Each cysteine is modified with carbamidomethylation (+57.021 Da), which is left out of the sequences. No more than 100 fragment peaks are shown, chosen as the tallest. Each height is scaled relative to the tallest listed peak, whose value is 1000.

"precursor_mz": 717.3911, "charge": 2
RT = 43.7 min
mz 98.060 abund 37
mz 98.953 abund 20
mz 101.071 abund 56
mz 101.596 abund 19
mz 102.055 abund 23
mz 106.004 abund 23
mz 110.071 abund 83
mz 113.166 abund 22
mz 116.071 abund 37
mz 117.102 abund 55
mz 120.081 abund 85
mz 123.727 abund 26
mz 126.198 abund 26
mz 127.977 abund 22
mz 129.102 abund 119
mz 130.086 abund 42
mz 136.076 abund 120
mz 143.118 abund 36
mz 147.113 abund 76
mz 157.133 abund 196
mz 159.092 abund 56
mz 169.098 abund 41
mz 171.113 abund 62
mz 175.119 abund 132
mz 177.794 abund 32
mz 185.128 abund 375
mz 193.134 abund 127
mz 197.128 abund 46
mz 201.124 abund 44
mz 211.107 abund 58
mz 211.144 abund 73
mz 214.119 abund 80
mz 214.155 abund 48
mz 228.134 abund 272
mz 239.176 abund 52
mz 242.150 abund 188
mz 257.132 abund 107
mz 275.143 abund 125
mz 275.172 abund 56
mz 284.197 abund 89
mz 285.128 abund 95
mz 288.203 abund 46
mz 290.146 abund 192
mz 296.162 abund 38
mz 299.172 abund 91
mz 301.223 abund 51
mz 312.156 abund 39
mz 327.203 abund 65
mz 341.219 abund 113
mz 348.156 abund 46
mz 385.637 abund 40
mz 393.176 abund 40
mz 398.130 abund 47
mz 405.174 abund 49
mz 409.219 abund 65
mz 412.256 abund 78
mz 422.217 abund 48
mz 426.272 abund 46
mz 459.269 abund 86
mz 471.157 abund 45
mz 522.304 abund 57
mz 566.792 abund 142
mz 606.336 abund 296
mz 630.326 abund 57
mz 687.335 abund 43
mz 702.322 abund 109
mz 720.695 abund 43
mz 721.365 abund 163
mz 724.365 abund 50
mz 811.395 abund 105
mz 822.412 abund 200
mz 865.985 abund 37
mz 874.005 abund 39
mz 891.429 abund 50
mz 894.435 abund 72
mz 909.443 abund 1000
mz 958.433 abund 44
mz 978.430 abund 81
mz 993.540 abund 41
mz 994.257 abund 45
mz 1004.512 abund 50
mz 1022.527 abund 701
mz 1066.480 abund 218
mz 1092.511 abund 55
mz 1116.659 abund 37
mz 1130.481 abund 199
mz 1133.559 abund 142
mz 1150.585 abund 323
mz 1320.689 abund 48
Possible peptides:
- LAVQLSTDFGNLR	0.99
Monoisotopic mass: 1432.7674 Da; Error: +0.2 ppm; Intensity explained: 57%; Bonds covered: 11 of 12; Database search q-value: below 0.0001
Explained peaks: 101.071 = Q immonium, 120.081 = F immonium, 143.118 = internal AV-28, 157.133 = a_2, 171.113 = internal AV, 175.119 = y_1, 185.128 = b_2, 201.124 = internal LS, 214.155 = internal QL-28, 228.134 = internal VQ, 242.150 = internal QL, 284.197 = b_3, 288.203 = y_2, 299.172 = internal AVQ, 341.219 = internal VQL, 412.256 = b_4, 459.269 = y_4, 566.792 = y_10-18^2, 606.336 = y_5, 721.365 = y_6, 822.412 = y_7, 891.429 = y_8-18, 909.443 = y_8, 1004.512 = y_9-18, 1022.527 = y_9, 1133.559 = y_10-17, 1150.585 = y_10, 1320.689 = y_12

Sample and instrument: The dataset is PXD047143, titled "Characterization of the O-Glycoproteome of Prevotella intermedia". This sample is of Prevotella intermedia ATCC 25611 = DSM 20706 origin. The proteins were cleaved with trypsin. Spectra from Orbitrap Fusion Lumos.